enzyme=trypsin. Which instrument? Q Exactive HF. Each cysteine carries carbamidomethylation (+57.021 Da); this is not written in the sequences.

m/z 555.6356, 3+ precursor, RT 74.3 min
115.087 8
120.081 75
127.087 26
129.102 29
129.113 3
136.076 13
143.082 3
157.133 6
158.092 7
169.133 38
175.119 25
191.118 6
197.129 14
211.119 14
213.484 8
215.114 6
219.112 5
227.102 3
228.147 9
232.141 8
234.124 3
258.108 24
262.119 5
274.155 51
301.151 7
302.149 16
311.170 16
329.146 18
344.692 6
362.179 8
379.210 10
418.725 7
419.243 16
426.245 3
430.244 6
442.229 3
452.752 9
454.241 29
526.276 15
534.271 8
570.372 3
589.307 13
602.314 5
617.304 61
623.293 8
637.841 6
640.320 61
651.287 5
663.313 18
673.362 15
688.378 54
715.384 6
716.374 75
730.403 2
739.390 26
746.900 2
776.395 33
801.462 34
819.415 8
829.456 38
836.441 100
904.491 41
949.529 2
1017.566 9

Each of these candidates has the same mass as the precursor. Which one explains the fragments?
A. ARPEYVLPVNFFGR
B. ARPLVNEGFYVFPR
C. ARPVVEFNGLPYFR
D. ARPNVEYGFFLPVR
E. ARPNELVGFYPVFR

Option A.

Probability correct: 0.99
Fragment matches: 175.119 [y1], 232.141 [y2], 379.210 [y3], 526.276 [y4], 640.320 [y5], 739.390 [y6], 836.441 [y7], 418.725 [y7^2+], 949.529 [y8], 228.147 [b2], 454.241 [b4], 617.304 [b5], 716.374 [b6], 829.456 [b7], 158.092 [y1-17], 215.114 [y2-17], 362.179 [y3-17], 623.293 [y5-17], 819.415 [y7-17], 211.119 [b2-17], 219.112 [b4-17^2+], 426.245 [a4], 589.307 [a5], 688.378 [a6], 801.462 [a7], 169.133 [internal PV-28], 197.129 [internal PV], 227.102 [internal PE], 234.124 [internal NF-28], 262.119 [internal NF], 311.170 [internal PVN], 120.081 [Imm-F], 129.113 [Imm-R], 136.076 [Imm-Y]